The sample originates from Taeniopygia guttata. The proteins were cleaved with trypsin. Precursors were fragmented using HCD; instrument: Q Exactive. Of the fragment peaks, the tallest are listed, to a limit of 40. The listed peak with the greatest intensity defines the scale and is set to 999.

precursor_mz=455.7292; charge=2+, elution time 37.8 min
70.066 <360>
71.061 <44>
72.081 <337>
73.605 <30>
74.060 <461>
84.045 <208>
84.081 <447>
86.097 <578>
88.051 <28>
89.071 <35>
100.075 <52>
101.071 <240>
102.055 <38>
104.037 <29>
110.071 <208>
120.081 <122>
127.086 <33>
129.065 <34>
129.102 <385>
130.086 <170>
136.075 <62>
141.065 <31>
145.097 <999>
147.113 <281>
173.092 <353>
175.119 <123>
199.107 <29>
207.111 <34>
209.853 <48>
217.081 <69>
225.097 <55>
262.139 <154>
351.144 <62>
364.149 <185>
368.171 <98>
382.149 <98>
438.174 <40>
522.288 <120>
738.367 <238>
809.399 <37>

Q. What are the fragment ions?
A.
ion	m/z
y(1) +K	147.113
y(2) +D	262.139
y(4) +FI	522.288
y(6) +SE	738.367
y(7) +A	809.399
b(2) +TA	173.092
y(1)-H2O	129.102
y(1)-NH3	130.086
a(1)	74.060
a(2)	145.097
internal SE	217.081
internal SEF	364.149
imm(E-H2O)	84.045
imm(K-NH3)	84.081
imm(L/I)	86.097
imm(E)	102.055
imm(F)	120.081

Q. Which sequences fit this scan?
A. TASEFIDK [0.99]

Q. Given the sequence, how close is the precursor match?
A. With a calculated m/z of 455.7295, the error comes to -0.6 ppm.

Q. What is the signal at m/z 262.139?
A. m/z 262.139 = y(2); the last 2 residues (DK), charge 1+.